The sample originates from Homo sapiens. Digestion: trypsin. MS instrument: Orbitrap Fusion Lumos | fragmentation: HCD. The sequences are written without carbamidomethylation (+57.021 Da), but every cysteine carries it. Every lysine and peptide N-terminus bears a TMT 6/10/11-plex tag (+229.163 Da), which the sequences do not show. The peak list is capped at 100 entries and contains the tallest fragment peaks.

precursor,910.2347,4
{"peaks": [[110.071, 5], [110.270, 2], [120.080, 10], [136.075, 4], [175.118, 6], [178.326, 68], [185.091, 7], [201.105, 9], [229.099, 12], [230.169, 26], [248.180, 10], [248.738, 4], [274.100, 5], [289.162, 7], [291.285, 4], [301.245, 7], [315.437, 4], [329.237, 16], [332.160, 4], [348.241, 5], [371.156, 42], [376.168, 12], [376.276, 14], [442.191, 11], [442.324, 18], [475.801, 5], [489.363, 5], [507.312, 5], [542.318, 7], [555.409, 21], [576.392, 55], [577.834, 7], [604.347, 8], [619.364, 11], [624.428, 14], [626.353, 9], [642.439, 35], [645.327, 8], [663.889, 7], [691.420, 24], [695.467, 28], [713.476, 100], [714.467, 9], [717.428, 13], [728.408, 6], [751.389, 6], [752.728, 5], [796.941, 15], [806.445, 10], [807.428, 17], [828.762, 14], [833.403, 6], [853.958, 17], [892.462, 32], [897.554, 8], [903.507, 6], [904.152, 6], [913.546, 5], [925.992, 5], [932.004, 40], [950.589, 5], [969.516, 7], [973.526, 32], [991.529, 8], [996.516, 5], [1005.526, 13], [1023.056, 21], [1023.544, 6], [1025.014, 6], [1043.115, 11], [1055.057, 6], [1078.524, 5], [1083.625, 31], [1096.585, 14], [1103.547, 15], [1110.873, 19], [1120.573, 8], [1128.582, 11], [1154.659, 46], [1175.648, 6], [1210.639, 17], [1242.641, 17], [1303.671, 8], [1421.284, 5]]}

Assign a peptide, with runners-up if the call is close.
{"VIISAPSADAPMFVM[+15.9949]GVNHEKYDN[+0.9840]SLK": "98%"}

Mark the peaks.
376.276 y1, 489.363 y2, 576.392 y3, 691.420 y4, 806.445 y5, 969.516 y6, 663.889 y7++, 728.408 y8++, 796.941 y9++, 853.958 y10++, 932.004 y12++, 1005.526 y13++, 1055.057 y14++, 1128.582 y15++, 752.728 y15+++, 1242.641 y17++, 828.762 y17+++, 329.237 b1, 442.324 b2, 555.409 b3, 642.439 b4, 713.476 b5, 897.554 b7, 1083.625 b9, 1154.659 b10, 973.526 y13-CH4SO++, 996.516 y13-H2O++, 1023.056 y14-CH4SO++, 1096.585 y15-CH4SO++, 1210.639 y17-CH4SO++, 624.428 b4-H2O, 695.467 b5-H2O, 950.589 b8-H2O, 301.245 a1, 185.091 PS internal, 201.105 PM-CO internal, 229.099 PM internal, 371.156 PSAD internal, 376.168 PMF internal, 442.191 PSADA internal, 110.071 imm(H), 120.080 imm(F), 136.075 imm(Y), 230.169 cleaved tag

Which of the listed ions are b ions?
b1, b2, b3, b4, b5, b7, b9 and b10.